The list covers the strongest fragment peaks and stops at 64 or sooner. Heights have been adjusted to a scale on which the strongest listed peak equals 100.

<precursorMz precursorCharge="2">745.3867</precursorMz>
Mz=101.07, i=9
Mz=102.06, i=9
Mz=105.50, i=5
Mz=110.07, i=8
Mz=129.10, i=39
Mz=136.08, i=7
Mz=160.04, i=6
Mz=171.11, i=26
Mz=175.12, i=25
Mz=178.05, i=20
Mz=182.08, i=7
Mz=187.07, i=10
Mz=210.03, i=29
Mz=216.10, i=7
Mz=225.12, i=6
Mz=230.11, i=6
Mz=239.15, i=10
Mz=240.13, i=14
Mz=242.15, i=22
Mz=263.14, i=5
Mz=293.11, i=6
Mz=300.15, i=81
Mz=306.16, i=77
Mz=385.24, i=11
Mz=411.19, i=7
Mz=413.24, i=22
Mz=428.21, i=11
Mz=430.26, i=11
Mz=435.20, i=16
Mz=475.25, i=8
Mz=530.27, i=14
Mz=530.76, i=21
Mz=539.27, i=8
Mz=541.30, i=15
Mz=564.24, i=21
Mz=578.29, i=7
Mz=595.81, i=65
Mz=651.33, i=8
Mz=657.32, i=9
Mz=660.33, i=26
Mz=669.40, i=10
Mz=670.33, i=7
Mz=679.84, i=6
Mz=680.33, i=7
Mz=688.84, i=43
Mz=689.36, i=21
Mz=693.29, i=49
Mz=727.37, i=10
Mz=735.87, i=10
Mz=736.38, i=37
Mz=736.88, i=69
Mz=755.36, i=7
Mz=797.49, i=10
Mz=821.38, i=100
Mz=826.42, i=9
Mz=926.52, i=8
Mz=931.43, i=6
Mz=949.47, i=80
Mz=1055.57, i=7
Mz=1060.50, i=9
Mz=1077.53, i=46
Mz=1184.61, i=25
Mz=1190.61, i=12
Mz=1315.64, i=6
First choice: LGELQKKEEEMR
How sure: near certain
Formula: C62H108N18O22S; Calculated monoisotopic mass: 1488.7606 Da; Precursor error: -1.2 ppm; Cleavages seen: 11 of 11; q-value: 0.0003; Precursor neutral mass: 1488.759 Da; Termini: one end was not made by the enzyme; Stretches of unproven order: none
Annotated peaks:
101.07,imm. Q
102.06,imm. E
171.11,b2
175.12,y1
187.07,int(GE)
242.15,int(LQ)
300.15,b3
306.16,y2
385.24,a4
411.19,y6^2
413.24,b4
428.21,int(GELQ)
435.20,y3
475.25,y7^2
530.27,y8-H2O^2
530.76,y8-NH3^2
539.27,y8^2
541.30,b5
564.24,y4
595.81,y9^2
651.33,y10-H2O^2
660.33,y10^2
669.40,b6
679.84,y11-H2O^2
680.33,y11-NH3^2
688.84,y11^2
693.29,y5
736.38,precursor-H2O^2
736.88,precursor-NH3^2
797.49,b7
821.38,y6
926.52,b8
949.47,y7
1055.57,b9
1060.50,y8-NH3
1077.53,y8
1184.61,b10
1190.61,y9

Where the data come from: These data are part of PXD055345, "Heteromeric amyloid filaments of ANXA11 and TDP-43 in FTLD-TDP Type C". In terms of species, the sample is from Homo sapiens. Conditions of this sample: material: prefrontal cortex, sarkosyl-insoluble filament extract; clinical group: FTLD-TDP type C; extract: sarkosyl-insoluble, chymotrypsin digest; fraction: 1. The enzyme used for digestion was chymotrypsin. The peptide ions were fragmented by HCD; the mass spectrometer was Q Exactive Plus.